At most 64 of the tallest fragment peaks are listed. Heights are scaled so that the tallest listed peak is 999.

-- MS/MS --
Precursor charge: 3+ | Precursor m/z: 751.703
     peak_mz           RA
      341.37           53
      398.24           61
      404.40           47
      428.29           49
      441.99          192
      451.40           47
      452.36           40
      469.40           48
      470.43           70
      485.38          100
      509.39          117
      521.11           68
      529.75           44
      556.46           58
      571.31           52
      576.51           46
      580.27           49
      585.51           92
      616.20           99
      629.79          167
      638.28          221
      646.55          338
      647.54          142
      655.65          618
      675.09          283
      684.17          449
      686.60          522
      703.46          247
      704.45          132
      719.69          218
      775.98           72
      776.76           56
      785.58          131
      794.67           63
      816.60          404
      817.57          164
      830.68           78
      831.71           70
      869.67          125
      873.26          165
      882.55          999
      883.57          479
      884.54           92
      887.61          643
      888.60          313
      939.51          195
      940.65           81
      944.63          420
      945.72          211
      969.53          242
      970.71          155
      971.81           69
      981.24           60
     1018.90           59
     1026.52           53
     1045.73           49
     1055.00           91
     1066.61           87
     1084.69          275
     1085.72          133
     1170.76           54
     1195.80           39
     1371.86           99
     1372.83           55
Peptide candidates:
1. YFH(cam)VVIAGPQDSPFEGGTFK | more likely than not, 65%
2. (cam)-YFHVVIAGPQDSPFEGGTFK | less likely, 5%
3. other | less likely, 30%
Too few site-determining ions to place the modification firmly.
Annotation for the first candidate: 509.39 y5, 638.28 y6, 785.58 y7, 882.55 y8, 441.99 y8 2+, 969.53 y9, 485.38 y9 2+, 1084.69 y10, 655.65 y12 2+, 684.17 y13 2+, 719.69 y14 2+, 775.98 y15 2+, 703.46 b5, 816.60 b6, 887.61 b7, 944.63 b8, 585.51 b10 2+, 1371.86 b12, 686.60 b12 2+, 873.26 b15 2+, 1066.61 y10-H2O, 646.55 y12-H2O 2+, 675.09 y13-H2O 2+, 869.67 b7-H2O, 704.45 b5 13C, 817.57 b6 13C, 883.57 y8 13C, 888.60 b7 13C, 945.72 b8 13C, 970.71 y9 13C, 1085.72 y10 13C, 1372.83 b12 13C

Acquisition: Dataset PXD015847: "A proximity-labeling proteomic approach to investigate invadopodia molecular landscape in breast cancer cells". In terms of species, the sample is from Homo sapiens. Peptides were generated by digestion with trypsin. Spectrometer: LTQ Orbitrap Velos. Low-resolution MS/MS; allow 0.5 m/z on fragment masses.